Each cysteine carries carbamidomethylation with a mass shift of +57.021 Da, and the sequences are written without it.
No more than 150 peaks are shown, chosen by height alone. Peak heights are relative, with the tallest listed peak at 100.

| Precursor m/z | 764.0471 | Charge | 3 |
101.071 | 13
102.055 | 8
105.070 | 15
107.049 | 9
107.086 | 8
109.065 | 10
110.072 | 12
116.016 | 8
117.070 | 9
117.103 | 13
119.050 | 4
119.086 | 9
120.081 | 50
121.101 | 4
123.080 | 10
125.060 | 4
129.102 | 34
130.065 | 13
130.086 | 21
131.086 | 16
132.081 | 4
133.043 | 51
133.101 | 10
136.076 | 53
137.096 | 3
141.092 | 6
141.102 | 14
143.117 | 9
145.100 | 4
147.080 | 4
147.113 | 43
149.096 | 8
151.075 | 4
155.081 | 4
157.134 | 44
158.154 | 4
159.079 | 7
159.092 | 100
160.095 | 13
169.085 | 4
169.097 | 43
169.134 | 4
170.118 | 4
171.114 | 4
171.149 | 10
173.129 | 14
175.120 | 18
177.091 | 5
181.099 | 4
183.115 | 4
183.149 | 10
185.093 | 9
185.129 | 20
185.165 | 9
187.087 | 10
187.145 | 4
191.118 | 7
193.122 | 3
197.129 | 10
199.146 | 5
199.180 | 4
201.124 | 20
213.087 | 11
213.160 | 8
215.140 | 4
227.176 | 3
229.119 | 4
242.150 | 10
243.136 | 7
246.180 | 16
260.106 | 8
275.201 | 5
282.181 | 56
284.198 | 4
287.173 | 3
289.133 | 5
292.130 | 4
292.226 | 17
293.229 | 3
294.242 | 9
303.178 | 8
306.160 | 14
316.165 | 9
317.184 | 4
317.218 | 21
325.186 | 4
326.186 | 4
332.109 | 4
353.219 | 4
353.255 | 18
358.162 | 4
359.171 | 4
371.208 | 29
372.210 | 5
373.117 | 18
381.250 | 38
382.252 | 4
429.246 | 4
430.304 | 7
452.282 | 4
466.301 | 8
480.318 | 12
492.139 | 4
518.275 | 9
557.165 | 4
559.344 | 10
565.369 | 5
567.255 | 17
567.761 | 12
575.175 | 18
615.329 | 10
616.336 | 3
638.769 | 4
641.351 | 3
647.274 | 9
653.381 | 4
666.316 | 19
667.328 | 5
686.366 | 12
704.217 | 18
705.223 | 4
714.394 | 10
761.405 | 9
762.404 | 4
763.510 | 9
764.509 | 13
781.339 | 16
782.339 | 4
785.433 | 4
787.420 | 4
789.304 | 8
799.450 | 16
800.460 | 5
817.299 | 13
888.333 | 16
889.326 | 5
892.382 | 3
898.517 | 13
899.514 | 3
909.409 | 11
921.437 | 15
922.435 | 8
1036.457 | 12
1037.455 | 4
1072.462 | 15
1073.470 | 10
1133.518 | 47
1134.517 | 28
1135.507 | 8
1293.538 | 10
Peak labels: y1 at 147.113 | y2 at 246.180 | y3 at 317.218 | y4 at 430.304 | y5 at 559.344 | y7 at 761.405 | y8 at 921.437 | y9 at 1036.457 | y10 at 1133.518 | y10++ at 567.255 | y11 at 1293.538 | y11++ at 647.274 | b2 at 185.129 | b3 at 371.208 | b4 at 518.275 | b5 at 615.329 | b6 at 686.366 | b7 at 799.450 | b8 at 898.517 | y1-H2O at 129.102 | y1-NH3 at 130.086 | y11-NH3++ at 638.769 | a2 at 157.134 | int(PAL) at 282.181 | int(ALV) at 284.198 | int(FPA) at 316.165 | int(SDE) at 332.109 | int(DEI) at 358.162 | int(CPD) at 373.117 | int(PALV) at 381.250 | int(FPAL) at 429.246 | int(PALVV) at 480.318 | int(CSDE) at 492.139 | int(PDCSD) at 575.175 | int(PDCSDE) at 704.217 | immonium E at 102.055 | immonium F at 120.081 | immonium C(cam) at 133.043 | immonium W at 159.092 | immonium W isotope at 160.095 | b3 isotope at 372.210 | int(PALV) isotope at 382.252 | y10++ isotope at 567.761 | b5 isotope at 616.336 | int(PDCSDE) isotope at 705.223 | y7 isotope at 762.404 | b7 isotope at 800.460 | b8 isotope at 899.514 | y8 isotope at 922.435 | y9 isotope at 1037.455 | y10 isotope at 1134.517
What it could be:
1) ALWFPALVVCPDCSDEIAVK, probability 0.99
Modified residues: only the fixed ones
Chemical formula: C104H160N24O30S2
Cleavages seen: 17 of 19
Protein's organism: Homo sapiens
Precursor neutral mass: 2289.119 Da
Order not fixed by the main ion series: A1-L2, S14-D15

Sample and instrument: This sample is of Homo sapiens origin. The sample: material: peripheral blood mononuclear cells; treatment: inflammatory stimulation; extract: nuclear proteins; method: Q Exactive LC-MS/MS. Peptides were produced with trypsin as the protease. MS2 fragmentation method: HCD.